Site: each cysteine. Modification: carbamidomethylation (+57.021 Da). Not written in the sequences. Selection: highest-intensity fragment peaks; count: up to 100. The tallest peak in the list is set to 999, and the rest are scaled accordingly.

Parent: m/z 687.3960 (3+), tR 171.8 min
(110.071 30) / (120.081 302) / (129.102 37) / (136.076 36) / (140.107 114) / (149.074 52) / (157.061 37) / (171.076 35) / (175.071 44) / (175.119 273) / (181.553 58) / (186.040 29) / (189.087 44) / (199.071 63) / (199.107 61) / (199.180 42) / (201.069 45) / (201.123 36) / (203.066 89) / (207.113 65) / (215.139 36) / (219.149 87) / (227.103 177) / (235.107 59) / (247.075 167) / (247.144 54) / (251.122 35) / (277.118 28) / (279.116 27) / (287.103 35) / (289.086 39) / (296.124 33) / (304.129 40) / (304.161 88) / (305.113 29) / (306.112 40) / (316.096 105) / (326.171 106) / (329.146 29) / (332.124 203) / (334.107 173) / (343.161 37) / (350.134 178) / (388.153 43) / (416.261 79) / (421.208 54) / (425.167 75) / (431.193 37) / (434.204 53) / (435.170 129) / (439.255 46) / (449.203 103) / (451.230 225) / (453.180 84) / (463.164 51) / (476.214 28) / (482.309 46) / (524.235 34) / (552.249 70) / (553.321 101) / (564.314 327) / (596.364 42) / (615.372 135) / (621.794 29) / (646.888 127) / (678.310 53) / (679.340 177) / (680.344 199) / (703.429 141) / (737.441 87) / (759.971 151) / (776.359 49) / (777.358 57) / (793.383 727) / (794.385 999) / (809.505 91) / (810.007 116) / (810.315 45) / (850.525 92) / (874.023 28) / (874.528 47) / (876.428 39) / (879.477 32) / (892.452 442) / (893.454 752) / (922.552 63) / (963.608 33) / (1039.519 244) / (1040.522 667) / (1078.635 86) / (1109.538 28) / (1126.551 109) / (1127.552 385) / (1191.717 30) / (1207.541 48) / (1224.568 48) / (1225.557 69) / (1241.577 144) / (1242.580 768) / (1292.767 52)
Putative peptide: ESPEVLLTLDILK[Propionyl]HGK[Propionyl]R 40%
Fragment ions: 175.12 y(1), 759.97 y(12)²⁺, 703.43 y(11)²⁺, 615.37 y(15)³⁺, 646.89 y(10)²⁺, 810.01 y(13)²⁺ 13C, 553.32 y(4), 850.53 y(6), 809.51 y(13)²⁺, 737.44 y(5), 1078.64 y(8), 416.26 y(3), 425.17 b(4)-H2O, 199.07 b(2)-H2O, 922.55 y(15)²⁺, 1292.77 y(10), 874.53 y(14)²⁺ 13C, 482.31 y(7)²⁺, 189.09 a(2), 596.36 y(9)²⁺, 524.24 b(5)-H2O, 963.61 y(7), 296.12 b(3)-H2O, 110.07 immonium H, 1191.72 y(9), 874.02 y(14)²⁺

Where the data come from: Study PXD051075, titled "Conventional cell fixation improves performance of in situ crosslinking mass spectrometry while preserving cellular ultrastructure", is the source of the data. The study's record names Escherichia coli and Homo sapiens. Recorded for this sample: strain: A549; material: cells; treatment: 4% formaldehyde fixation; dose: 1 mM labeling reagent; time: 30 min labeling; medium: Ham's F-12K with 10% FBS. The digest was prepared with trypsin. Fragmentation was carried out by HCD, with Orbitrap Eclipse as the instrument.